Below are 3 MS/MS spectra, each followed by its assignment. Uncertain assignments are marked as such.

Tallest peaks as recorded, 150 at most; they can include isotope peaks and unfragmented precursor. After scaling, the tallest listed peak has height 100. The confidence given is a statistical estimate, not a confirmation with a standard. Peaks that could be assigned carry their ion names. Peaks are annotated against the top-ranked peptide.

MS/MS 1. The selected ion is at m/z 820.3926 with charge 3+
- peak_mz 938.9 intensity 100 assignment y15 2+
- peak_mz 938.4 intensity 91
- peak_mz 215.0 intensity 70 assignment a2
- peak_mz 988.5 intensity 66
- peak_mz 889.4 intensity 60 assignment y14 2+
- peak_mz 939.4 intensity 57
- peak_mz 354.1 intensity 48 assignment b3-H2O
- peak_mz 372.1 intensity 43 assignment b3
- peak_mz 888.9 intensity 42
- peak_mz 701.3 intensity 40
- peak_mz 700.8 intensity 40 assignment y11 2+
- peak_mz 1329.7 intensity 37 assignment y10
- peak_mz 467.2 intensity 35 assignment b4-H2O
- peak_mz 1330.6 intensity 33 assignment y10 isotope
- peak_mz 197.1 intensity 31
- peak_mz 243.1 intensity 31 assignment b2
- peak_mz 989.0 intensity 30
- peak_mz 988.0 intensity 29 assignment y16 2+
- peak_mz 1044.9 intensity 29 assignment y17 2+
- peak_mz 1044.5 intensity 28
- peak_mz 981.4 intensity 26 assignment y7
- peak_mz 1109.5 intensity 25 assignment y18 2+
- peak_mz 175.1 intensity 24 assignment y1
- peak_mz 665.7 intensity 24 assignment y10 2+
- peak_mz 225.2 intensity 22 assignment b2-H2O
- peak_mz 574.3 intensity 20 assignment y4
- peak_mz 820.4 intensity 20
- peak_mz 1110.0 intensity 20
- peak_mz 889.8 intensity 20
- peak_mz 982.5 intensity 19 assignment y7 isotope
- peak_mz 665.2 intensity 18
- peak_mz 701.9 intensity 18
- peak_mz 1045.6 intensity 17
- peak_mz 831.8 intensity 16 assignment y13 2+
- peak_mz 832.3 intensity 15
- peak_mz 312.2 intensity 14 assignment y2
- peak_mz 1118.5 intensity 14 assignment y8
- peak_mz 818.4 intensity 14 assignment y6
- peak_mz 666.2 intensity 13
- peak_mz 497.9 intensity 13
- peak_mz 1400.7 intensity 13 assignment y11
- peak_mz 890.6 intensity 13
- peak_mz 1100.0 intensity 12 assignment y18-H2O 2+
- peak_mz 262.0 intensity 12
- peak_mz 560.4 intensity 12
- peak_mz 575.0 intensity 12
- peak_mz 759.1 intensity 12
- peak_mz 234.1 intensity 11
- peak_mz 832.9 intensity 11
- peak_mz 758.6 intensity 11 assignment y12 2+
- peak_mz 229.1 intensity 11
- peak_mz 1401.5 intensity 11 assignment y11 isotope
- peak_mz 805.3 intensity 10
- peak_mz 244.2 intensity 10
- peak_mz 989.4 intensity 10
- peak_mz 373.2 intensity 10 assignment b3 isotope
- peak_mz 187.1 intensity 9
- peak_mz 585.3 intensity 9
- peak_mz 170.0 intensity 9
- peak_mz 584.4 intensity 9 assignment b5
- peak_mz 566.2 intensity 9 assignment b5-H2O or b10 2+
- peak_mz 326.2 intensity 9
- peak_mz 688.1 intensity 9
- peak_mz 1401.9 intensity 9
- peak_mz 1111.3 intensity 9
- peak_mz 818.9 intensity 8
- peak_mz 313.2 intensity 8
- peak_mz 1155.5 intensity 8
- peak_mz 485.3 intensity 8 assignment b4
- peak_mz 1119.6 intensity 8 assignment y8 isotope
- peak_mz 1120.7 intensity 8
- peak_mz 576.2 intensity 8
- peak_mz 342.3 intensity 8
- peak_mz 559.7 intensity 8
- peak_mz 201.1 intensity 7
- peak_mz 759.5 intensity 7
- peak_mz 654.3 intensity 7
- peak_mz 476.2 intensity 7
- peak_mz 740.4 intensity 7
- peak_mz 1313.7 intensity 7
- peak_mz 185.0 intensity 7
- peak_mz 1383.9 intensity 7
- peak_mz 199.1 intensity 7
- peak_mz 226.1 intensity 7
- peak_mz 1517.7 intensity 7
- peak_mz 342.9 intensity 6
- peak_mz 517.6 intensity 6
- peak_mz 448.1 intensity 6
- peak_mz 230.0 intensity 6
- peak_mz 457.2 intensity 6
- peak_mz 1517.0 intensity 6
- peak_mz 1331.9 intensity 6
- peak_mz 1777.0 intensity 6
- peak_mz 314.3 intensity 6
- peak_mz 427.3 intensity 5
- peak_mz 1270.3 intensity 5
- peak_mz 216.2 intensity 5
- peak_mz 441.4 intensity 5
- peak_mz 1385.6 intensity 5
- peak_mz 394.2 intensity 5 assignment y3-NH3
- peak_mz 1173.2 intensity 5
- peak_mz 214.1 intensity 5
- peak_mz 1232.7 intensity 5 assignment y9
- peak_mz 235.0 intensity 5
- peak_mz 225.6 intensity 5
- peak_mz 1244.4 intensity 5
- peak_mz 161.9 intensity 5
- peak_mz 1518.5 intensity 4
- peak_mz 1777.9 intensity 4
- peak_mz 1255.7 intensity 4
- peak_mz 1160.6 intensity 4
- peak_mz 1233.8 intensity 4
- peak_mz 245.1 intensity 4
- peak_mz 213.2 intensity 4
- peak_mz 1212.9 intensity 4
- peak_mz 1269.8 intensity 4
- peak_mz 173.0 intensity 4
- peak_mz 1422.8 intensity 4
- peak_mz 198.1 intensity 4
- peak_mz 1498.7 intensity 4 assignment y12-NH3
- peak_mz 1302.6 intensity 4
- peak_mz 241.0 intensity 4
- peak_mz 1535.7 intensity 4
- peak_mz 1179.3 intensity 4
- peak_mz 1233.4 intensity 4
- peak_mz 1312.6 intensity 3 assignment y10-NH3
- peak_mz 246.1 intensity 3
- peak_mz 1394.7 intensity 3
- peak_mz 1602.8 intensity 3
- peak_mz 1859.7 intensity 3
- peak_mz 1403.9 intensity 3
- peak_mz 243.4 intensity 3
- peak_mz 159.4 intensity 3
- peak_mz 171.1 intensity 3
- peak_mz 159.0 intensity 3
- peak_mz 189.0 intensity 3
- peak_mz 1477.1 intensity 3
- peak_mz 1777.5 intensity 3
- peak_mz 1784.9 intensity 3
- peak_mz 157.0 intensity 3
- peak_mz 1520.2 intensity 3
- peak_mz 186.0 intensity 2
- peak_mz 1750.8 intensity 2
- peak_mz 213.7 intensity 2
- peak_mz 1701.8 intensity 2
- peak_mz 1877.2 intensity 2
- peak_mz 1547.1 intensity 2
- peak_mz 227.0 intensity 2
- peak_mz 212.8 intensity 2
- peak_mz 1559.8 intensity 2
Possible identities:
1. ELELVVNFDAPNHYEDYVHR	high

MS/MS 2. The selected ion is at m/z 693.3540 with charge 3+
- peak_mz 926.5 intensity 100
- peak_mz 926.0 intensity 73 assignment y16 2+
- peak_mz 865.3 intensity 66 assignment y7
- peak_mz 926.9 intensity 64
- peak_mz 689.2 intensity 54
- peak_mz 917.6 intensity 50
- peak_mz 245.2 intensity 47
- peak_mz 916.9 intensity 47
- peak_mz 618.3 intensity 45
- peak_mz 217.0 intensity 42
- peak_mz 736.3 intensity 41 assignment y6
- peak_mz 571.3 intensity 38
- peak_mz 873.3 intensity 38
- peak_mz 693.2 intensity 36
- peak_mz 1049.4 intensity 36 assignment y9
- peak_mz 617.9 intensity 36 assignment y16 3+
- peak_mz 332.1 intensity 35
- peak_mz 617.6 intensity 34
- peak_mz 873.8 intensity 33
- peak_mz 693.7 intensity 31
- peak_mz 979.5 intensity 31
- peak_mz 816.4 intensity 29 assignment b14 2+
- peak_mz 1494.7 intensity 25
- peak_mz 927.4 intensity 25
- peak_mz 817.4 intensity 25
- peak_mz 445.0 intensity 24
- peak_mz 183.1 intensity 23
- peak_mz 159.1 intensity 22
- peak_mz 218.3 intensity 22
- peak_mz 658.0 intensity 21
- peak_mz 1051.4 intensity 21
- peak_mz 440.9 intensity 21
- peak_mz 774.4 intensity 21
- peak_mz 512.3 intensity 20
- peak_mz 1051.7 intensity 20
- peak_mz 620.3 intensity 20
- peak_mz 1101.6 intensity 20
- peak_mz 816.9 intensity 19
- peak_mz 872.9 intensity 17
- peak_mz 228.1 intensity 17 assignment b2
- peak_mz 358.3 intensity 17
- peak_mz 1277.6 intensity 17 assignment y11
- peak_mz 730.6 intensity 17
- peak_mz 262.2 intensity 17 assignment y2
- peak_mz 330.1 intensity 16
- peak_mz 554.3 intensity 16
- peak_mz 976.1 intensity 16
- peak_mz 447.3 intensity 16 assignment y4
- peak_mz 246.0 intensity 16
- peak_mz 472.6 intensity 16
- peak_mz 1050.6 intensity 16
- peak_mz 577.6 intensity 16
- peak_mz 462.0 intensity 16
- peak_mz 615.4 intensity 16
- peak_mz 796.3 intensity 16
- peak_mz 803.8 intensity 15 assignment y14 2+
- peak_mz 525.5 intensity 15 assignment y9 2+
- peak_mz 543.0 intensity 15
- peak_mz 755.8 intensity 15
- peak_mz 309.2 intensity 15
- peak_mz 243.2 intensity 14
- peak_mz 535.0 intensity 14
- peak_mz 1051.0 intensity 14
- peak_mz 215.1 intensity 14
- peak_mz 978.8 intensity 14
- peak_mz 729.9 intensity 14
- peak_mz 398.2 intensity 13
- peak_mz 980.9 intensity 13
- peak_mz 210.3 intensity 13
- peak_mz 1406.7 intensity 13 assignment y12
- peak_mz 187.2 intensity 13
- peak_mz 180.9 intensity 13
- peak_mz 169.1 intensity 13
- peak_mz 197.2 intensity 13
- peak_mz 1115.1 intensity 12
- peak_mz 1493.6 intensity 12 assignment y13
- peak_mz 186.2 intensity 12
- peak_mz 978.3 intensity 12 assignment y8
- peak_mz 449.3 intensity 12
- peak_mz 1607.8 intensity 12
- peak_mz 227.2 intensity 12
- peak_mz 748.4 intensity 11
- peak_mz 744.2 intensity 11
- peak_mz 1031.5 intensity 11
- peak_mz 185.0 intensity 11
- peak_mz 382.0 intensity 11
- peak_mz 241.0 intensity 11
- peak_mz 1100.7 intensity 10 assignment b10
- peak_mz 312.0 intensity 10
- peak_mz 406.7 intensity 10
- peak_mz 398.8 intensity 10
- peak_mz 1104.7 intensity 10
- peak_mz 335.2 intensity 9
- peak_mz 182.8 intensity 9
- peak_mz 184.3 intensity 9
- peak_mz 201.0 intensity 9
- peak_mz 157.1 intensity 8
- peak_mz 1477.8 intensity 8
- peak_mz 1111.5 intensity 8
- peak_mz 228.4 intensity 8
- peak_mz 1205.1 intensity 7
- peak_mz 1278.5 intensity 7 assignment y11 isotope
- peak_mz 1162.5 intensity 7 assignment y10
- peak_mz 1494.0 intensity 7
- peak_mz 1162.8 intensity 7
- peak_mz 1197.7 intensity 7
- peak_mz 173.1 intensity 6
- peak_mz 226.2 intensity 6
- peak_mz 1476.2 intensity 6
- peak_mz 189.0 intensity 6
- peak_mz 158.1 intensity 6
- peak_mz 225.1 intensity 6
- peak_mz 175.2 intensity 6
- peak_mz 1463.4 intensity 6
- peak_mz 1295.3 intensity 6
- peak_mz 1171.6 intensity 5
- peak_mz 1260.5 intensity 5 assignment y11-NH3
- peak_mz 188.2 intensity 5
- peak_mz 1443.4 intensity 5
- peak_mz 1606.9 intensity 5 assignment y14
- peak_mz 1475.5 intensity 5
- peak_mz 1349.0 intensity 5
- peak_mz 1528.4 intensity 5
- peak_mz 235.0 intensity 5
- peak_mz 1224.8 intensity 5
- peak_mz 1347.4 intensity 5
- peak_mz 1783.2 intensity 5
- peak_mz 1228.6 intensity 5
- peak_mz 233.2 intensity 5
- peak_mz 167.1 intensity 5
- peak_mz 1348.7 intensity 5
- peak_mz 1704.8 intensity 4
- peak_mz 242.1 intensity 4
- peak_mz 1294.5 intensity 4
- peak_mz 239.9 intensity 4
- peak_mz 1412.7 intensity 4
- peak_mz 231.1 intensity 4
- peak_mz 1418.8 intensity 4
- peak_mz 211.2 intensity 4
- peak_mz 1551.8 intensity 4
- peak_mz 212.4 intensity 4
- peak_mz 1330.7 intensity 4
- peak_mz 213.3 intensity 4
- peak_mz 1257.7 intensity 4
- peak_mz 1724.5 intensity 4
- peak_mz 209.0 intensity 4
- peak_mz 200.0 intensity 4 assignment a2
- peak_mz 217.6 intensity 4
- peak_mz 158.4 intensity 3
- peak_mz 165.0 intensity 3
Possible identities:
1. KVPFISEDIALEC[Carbamidomethyl]EGKDK	high
Species: Arabidopsis thaliana

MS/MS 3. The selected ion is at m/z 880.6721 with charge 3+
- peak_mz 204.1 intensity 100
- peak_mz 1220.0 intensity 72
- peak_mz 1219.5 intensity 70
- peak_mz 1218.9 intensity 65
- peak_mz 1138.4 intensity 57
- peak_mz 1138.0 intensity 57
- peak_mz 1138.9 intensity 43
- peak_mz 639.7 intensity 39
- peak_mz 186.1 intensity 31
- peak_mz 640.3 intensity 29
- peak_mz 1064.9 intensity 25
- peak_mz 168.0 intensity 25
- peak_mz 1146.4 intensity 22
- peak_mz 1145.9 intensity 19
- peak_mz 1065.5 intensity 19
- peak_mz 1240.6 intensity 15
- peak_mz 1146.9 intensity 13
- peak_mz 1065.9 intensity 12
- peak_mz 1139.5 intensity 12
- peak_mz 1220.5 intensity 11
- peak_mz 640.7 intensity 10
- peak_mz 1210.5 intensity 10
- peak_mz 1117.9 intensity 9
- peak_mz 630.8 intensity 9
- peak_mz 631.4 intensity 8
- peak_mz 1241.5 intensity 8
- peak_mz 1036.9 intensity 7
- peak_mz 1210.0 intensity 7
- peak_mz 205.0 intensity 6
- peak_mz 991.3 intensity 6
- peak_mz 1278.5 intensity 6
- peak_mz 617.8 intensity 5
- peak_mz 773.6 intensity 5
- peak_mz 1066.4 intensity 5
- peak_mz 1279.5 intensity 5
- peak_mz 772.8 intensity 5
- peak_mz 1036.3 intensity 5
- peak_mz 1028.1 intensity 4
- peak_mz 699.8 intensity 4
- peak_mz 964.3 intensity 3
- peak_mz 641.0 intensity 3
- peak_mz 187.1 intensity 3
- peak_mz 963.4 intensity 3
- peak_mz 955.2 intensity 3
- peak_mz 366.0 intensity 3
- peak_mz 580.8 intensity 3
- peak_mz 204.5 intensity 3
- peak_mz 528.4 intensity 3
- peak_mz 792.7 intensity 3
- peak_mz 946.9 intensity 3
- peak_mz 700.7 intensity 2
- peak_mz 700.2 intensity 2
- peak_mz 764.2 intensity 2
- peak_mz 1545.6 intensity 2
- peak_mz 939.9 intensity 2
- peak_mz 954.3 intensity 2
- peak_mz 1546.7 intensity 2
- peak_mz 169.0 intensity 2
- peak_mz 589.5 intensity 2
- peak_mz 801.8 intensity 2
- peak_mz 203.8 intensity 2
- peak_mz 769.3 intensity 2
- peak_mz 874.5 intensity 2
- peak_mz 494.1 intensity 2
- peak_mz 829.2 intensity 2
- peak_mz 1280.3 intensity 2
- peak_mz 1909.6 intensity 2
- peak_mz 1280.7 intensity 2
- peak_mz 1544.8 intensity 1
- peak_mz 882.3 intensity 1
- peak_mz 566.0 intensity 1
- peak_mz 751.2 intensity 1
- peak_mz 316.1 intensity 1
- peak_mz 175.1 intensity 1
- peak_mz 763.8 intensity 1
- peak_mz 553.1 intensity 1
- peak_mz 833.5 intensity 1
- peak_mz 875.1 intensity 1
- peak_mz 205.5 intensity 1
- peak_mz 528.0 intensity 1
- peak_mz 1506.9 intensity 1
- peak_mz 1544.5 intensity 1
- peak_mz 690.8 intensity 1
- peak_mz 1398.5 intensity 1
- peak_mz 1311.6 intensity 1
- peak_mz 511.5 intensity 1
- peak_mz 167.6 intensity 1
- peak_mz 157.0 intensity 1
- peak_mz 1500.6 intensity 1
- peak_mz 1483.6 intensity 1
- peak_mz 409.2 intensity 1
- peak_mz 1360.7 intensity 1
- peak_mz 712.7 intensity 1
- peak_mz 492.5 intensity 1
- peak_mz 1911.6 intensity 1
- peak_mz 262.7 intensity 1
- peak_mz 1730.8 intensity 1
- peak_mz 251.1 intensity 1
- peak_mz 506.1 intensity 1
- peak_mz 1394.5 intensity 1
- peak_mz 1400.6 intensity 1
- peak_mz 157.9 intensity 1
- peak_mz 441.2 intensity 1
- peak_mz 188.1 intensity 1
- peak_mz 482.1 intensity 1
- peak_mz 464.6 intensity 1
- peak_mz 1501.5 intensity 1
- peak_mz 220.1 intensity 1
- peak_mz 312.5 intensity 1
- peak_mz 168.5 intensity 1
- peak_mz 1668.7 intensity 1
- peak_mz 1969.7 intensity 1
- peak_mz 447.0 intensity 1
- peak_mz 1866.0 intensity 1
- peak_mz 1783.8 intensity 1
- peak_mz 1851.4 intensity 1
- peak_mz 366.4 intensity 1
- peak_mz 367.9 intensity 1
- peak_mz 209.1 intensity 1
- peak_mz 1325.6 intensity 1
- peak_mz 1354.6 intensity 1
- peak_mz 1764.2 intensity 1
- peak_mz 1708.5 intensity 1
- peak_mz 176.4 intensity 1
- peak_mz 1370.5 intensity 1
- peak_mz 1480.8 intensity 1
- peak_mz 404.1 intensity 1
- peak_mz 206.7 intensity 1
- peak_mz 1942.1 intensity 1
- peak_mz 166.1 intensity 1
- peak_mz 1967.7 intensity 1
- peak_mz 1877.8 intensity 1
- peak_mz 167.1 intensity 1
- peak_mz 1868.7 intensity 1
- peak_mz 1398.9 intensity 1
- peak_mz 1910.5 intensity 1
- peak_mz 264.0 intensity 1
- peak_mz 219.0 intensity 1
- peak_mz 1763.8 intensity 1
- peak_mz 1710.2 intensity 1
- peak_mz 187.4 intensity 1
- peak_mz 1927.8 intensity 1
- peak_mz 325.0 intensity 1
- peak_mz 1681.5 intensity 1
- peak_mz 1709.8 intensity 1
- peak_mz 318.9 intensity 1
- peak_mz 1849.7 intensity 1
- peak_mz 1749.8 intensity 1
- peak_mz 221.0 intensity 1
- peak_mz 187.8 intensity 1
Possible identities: no peptide assigned

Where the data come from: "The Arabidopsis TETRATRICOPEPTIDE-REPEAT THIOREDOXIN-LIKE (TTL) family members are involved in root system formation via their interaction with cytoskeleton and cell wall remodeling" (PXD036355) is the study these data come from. Species sampled: Arabidopsis thaliana. The study examines how TTL3 and related TTL family members in Arabidopsis control lateral root formation, brassinosteroid response and cell wall properties. For proteomics, TTL3-GFP complexes were immunoprecipitated from seedlings and compared with free GFP controls to identify interacting proteins. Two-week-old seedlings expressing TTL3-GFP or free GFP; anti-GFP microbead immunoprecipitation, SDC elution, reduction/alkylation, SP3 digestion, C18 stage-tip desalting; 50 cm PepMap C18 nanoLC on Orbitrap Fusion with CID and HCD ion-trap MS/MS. Proteolysis: trypsin. Source instrument: Orbitrap Fusion. Fragments were measured at unit resolution, so match them within 0.5 m/z.